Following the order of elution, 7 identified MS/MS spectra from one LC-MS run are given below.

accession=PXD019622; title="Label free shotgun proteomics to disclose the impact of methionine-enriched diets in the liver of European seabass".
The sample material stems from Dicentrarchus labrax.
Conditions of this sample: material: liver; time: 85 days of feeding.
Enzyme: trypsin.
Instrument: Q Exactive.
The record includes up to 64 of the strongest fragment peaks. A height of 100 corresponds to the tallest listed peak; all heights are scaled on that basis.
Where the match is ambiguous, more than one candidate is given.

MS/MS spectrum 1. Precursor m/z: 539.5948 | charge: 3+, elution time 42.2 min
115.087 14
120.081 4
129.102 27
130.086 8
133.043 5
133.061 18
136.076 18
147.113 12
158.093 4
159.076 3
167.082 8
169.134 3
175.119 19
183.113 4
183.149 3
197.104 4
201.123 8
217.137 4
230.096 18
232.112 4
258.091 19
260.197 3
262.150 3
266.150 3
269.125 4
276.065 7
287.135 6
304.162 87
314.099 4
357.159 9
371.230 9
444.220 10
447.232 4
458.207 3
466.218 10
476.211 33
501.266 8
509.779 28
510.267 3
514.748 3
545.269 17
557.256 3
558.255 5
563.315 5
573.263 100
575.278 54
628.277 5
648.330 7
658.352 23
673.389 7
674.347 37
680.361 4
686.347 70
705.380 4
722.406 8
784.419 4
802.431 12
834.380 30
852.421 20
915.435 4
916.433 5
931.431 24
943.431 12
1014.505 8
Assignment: GRTEEIPC[+57.0215]VVGDER
Estimated confidence: firm, 99%
Theoretical neutral mass: 1615.7624 Da
Precursor error: +0.1 ppm
Explained intensity: 67%
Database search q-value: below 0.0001
Order taken from the database: G1-T3, G11-D12
Assignments:
133.043,C(cam) immonium
158.093,b3^2
175.119,y1
197.104,b2-NH3
230.096,y4-NH3^2
258.091,int. PC[+57.0215]
287.135,b5^2
304.162,y2
357.159,int. PC[+57.0215]V
444.220,b4
466.218,y8^2
476.211,y4
545.269,a5
558.255,y5-NH3
573.263,b5
575.278,y5
628.277,int. PC[+57.0215]VVGD
658.352,a6
674.347,y6
686.347,b6
834.380,y7
915.435,a8
916.433,a8 13C
931.431,y8
943.431,b8

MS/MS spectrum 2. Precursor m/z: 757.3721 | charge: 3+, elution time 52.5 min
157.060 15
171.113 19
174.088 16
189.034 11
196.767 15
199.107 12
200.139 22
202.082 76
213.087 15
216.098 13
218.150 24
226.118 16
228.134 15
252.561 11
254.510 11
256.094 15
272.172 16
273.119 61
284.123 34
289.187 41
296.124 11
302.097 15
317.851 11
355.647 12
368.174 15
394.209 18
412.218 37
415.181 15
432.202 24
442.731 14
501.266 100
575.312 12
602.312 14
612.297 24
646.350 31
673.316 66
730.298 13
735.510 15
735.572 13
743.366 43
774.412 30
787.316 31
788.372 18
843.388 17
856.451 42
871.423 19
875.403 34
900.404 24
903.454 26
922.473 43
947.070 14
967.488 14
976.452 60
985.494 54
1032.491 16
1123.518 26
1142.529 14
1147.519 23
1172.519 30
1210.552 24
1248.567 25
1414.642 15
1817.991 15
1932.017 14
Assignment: NSALGNKDAEDGLELNQPDAKA
Estimated confidence: good, 90%
Theoretical neutral mass: 2269.0822 Da
Precursor error: +5.4 ppm
Explained intensity: 44%
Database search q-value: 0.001
Order taken from the database: N1-S2, L4-A9, E10-G12, N16-Q17, P18-D19, K21-A22
Assignments:
174.088,a2
200.139,y2-H2O
202.082,b2
218.150,y2
256.094,b3-NH3
273.119,b3
284.123,int. PDA
289.187,y3
302.097,int. EDG
412.218,int. PDAK
415.181,int. EDGL
501.266,y5
612.297,y6-NH3
743.366,y7
856.451,y8
871.423,b9
967.488,y9-H2O
985.494,y9
1172.519,b12
1414.642,b14

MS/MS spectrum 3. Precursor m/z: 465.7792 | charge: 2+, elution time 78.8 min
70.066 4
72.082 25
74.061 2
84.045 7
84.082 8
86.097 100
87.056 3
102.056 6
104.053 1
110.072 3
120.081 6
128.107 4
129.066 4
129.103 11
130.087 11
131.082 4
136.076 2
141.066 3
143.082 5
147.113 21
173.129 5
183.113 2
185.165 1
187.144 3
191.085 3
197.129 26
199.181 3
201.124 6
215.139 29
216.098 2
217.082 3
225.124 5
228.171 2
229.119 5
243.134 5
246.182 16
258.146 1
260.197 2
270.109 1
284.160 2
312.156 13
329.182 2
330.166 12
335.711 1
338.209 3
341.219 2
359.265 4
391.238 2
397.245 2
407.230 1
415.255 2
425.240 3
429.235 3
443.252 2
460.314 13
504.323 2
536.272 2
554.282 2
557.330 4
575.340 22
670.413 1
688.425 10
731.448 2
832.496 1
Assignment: ELLDTIVK
Estimated confidence: firm, 99%
Theoretical neutral mass: 929.5433 Da
Precursor error: +0.5 ppm
Explained intensity: 76%
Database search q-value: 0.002
Order taken from the database: E1-L2
Assignments:
72.082,V immonium
74.061,T immonium
84.045,E-H2O immonium
84.082,K-NH3 immonium
86.097,L/I immonium
102.056,a1
129.103,y1-H2O
130.087,y1-NH3
147.113,y1
201.124,int. LD-CO
215.139,a2
217.082,int. DT
225.124,b2-H2O
228.171,y2-H2O
229.119,int. LD
243.134,b2
246.182,y2
312.156,int. LDT-H2O
330.166,int. LDT
335.711,y6-H2O^2
338.209,b3-H2O
359.265,y3
429.235,int. DTIV
443.252,int. LLDT
460.314,y4
554.282,b5-H2O
557.330,y5-H2O
575.340,y5
670.413,y6-H2O
688.425,y6

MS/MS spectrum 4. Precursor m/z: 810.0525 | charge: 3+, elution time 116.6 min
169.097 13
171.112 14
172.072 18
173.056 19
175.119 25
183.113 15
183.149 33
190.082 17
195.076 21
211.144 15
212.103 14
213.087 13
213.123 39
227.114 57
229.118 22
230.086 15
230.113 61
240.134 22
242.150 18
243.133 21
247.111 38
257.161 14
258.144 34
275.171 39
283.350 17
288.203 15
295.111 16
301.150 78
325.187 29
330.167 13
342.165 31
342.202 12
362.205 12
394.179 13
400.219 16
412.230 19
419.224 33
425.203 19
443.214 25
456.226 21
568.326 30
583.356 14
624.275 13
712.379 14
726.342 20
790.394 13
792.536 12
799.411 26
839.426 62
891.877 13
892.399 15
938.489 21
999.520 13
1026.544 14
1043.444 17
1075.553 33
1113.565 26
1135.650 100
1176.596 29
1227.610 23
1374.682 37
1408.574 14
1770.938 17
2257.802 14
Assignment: TQAVIDQSDMYTHVLSSFTER
Estimated confidence: good, 90%
Theoretical neutral mass: 2427.1376 Da
Precursor error: -0.8 ppm
Explained intensity: 25%
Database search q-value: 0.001
Order taken from the database: T1-Q2, I5-Y11, S16-E20
Assignments:
175.119,y1
212.103,b2-H2O
213.087,b2-NH3
230.113,b2
301.150,b3
400.219,b4
726.342,y6
839.426,y7
892.399,y15-NH3^2
938.489,y8
1075.553,y9
1176.596,y10

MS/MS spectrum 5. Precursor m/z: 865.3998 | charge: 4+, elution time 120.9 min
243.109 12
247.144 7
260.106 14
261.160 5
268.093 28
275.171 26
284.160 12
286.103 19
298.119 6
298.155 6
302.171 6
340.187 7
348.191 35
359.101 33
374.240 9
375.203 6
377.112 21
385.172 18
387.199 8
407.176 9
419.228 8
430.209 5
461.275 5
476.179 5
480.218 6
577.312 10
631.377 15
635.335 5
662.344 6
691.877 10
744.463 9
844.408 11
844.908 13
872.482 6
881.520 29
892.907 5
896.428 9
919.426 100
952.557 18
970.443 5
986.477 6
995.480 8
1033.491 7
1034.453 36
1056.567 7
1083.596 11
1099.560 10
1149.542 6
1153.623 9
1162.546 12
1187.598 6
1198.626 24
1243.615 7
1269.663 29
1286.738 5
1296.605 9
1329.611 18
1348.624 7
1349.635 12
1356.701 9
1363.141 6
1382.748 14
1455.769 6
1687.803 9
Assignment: DTC[+57.0215]VFINQWQINHDPELWKDPSSFNPDR
Estimated confidence: good, 90%
Theoretical neutral mass: 3457.5786 Da
Precursor error: -2.5 ppm
Explained intensity: 38%
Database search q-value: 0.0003
Order taken from the database: D1-C3, F5-N12, H13-D14, P15-L17, P21-N25, P26-R28
Assignments:
340.187,int. PEL
359.101,b3-H2O
375.203,int. FIN
377.112,b3
387.199,y3
407.176,int. C[+57.0215]VF
430.209,int. WKD
476.179,b4
480.218,int. INHD
844.408,y14^2
844.908,y14^2 13C
892.907,y15-H2O^2
919.426,y8
970.443,y16^2
1034.453,y9
1162.546,y10
1296.605,y21-NH3^2
1348.624,y11
1349.635,y11 13C
1687.803,y14
Probably mixed in: AYLLADMAHISGLVAGK, 2+, precursor 865.47. Ions: y3 275.171, b3 348.191, y4 374.240, b4 461.275, y7 631.377, y8 744.463, y9 881.520, y10 952.557, b9 986.477, y11 1083.596, b10 1099.560, y12 1198.626, b12 1243.615, y13 1269.663, b13 1356.701, y14 1382.748, b14 1455.769

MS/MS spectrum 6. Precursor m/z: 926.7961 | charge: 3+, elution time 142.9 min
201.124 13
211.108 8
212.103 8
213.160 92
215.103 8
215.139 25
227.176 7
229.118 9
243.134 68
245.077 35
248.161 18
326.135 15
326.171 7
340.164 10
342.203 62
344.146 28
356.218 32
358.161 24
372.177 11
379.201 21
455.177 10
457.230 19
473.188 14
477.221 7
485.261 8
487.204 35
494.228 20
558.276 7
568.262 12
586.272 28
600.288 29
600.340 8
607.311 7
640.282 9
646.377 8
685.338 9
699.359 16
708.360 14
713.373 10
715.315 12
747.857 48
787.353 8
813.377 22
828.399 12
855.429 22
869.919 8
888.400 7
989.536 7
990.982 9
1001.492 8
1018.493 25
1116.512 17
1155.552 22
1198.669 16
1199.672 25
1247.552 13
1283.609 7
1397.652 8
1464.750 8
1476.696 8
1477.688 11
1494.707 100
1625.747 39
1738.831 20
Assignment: VLEVDEIEIIMPNQHYFTIDMTK
Estimated confidence: firm, 99%
Theoretical neutral mass: 2777.3656 Da
Precursor error: +0.3 ppm
Explained intensity: 79%
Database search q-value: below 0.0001
Order taken from the database: V1-L2, V4-E6, E8-I9, T22-K23
Assignments:
201.124,int. EV-CO
211.108,int. EV-H2O
212.103,int. PN
213.160,b2
215.103,int. VD
215.139,int. TI
227.176,int. II
229.118,int. EV
243.134,int. LE
245.077,int. DE
248.161,y2
326.135,int. EVD-H2O
340.164,int. PNQ
342.203,b3
344.146,int. EVD
356.218,int. IEI
358.161,int. DEI
372.177,int. EIE
379.201,y3
457.230,int. LEVD
473.188,int. EVDE
477.221,int. PNQH
485.261,int. EIEI
487.204,int. DEIE
494.228,y4
607.311,y5
640.282,int. PNQHY
685.338,b6
708.360,y6
747.857,y12^2
787.353,int. PNQHYF
813.377,y13^2
855.429,y7
869.919,y14^2
990.982,y16^2
1018.493,y8
1155.552,y9
1283.609,y10
1397.652,y11
1476.696,y12-H2O
1477.688,y12-NH3
1494.707,y12
1625.747,y13
1738.831,y14

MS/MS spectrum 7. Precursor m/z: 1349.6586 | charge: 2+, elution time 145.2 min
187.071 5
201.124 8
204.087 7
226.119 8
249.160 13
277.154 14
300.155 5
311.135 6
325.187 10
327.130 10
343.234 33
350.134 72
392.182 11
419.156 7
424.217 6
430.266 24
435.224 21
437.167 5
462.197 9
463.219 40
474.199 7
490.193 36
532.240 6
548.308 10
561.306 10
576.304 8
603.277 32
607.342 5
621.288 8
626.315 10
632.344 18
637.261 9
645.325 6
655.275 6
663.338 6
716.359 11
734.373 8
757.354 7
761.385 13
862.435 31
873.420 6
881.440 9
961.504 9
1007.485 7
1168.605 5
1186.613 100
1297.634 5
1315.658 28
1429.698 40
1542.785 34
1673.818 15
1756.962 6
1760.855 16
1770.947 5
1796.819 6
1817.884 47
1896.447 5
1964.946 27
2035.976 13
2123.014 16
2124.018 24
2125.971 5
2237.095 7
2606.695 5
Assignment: ADYIISAFGSMLNEPQVTEAMSPVK
Estimated confidence: firm, 99%
Theoretical neutral mass: 2697.3030 Da
Precursor error: -0.1 ppm
Explained intensity: 79%
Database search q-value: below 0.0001
Order taken from the database: A1-D2, P15-Q16, P23-K25
Assignments:
187.071,b2
201.124,int. IS
226.119,int. PQ
249.160,int. YI-CO
277.154,int. YI
325.187,int. PQV
343.234,y3
350.134,b3
392.182,int. DYI
419.156,int. EAMS
430.266,y4
435.224,a4
463.219,b4
548.308,a5
561.306,y5
576.304,b5
626.315,int. PQVTEA
632.344,y6
645.325,b6-H2O
663.338,b6
716.359,b7-H2O
734.373,b7
761.385,y7
862.435,y8
881.440,b8
961.504,y9
1007.485,b10-H2O
1168.605,y11-H2O
1186.613,y11
1297.634,y12-H2O
1315.658,y12
1429.698,y13
1542.785,y14
1673.818,y15
1760.855,y16
1817.884,y17
1964.946,y18
2035.976,y19
2123.014,y20
2124.018,y20 13C